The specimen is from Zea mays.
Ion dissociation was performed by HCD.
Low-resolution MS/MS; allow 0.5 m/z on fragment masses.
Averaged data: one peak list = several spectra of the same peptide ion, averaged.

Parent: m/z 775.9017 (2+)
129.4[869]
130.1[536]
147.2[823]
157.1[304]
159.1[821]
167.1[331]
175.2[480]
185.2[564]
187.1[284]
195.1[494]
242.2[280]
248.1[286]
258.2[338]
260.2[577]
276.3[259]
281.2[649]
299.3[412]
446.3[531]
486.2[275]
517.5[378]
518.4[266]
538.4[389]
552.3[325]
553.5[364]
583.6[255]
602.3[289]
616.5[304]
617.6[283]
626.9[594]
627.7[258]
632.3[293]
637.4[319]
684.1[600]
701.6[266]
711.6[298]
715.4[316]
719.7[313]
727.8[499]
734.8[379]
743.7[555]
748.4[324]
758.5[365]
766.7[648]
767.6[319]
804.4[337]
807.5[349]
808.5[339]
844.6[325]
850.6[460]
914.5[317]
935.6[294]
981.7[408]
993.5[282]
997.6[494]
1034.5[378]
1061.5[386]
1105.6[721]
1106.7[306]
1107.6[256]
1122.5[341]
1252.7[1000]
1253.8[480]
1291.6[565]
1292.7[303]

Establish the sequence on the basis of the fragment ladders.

For the precursor at m/z 775.9017 in charge state 2+, the neutral mass is 1549.789 Da.

y series, reading in from the C-terminus, initial value water plus a proton (19.018):
y1 147.2: +128.2 = K/Q
y2 260.2: +113.0 = L/I
y3 446.3: +186.1 = W
y4 517.5: +71.2 = A
y5 616.5: +99.0 = V
y6 715.4: +98.9 = V
y7 844.6: +129.2 = E
y8 981.7: +137.1 = H
y? 1252.7: +271.0 = perhaps D + R (order unknown)
What is left from the last y ion to MH+: 298.1 = an unresolved gap

For the b series, read from the N-terminus and start from a proton (1.007):
b2 185.2: +184.2 = perhaps A + L/I, or P + S (order unknown)
b3 299.3: +114.1 = N
b? 935.6: +636.3 = an unresolved gap
b? 1034.5: +98.9 = V
b? 1105.6: +71.1 = A
Delta mass, final b ion to full peptide (MH+ minus water): 427.2 = an unresolved gap

That gives [gap 184.2]N[gap 271.0]HEVVAWL(K/Q); these steps do not settle the rest. I and L are not distinguished.

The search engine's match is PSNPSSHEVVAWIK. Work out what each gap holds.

184.2 Da is PS, whose residues add up to 184.085.
271.0 Da is PSS, whose residues add up to 271.117.
The peptide's calculated mass is 1549.789 Da.

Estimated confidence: very high, 99%
Fragment assignments: 147.2 is y1; 260.2 is y2; 446.3 is y3; 517.5 is y4; 616.5 is y5; 715.4 is y6; 844.6 is y7; 981.7 is y8; 1252.7 is y11; 626.9 is y11 2+; 684.1 is y12 2+; 727.8 is y13 2+; 185.2 is b2; 299.3 is b3; 935.6 is b9; 1034.5 is b10; 1105.6 is b11; 242.2 is y2-H2O; 167.1 is b2-H2O; 281.2 is b3-H2O; 552.3 is b6-H2O; 157.1 is a2; 766.7 is precursor-H2O 2+; 159.1 is imm(W); 1106.7 is b11 isotope; 1253.8 is y11 isotope